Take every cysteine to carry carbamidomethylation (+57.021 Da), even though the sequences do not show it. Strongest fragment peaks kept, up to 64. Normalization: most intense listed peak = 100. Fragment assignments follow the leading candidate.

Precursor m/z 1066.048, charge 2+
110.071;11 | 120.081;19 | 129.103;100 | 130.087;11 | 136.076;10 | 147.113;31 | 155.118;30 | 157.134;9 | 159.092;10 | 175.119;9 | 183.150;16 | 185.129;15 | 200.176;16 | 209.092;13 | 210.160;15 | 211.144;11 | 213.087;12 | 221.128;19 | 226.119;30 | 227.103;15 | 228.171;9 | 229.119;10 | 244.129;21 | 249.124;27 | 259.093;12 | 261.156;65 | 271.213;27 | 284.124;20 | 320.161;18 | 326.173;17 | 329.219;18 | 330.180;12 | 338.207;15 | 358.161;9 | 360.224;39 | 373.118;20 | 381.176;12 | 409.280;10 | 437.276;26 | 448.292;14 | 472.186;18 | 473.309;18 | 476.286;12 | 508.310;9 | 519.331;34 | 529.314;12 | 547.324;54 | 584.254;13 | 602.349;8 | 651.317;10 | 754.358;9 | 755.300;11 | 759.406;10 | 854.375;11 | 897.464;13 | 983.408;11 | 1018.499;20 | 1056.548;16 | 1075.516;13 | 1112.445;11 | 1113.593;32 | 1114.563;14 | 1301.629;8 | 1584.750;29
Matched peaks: 147.113 -> y1 | 261.156 -> y2 | 360.224 -> y3 | 473.309 -> y4 | 602.349 -> y5 | 1056.548 -> y9 | 1113.593 -> y10 | 1584.750 -> y14 | 228.171 -> b2 | 329.219 -> b3 | 476.286 -> b4 | 547.324 -> b5 | 759.406 -> b7 | 1018.499 -> b9 | 1075.516 -> b10 | 1301.629 -> b12 | 651.317 -> b12^2 | 129.103 -> y1-H2O | 130.087 -> y1-NH3 | 244.129 -> y2-NH3 | 210.160 -> b2-H2O | 211.144 -> b2-NH3 | 529.314 -> b5-H2O | 200.176 -> a2 | 448.292 -> a4 | 519.331 -> a5 | 209.092 -> int. PE-H2O | 213.087 -> int. PD | 221.128 -> int. TF-CO | 227.103 -> int. PE | 229.119 -> int. EV | 249.124 -> int. TF | 259.093 -> int. EE | 284.124 -> int. APD | 320.161 -> int. TFA | 326.173 -> int. PEV | 358.161 -> int. EVE | 373.118 -> int. PDC | 472.186 -> int. PDCV | 584.254 -> int. PEVEE | 120.081 -> F immonium
ID: KVTFAPDCVGPEVEEIVNK
Assignment confidence: 0.90
Molecular formula: C94H151N23O31S; Monoisotopic mass: 2130.0667 Da; Intensity explained: 72%; Cleavages seen: 13 of 18; Order not fixed by the main ion series: K1-V2, P6-D7, C8-V9, P11-E12, V13-E14

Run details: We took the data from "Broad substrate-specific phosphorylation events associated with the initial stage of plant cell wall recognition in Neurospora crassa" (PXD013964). The sample under study is from Neurospora crassa. Recorded for this sample: strain: FGSC 2489; genotype: wild type; medium: Vogel's salts, pre-grown on 2% sucrose; treatment: D-galacturonic acid + L-rhamnose; dose: 1 mM each; time: 2 minute. Protease used: trypsin. Instrument | Q Exactive.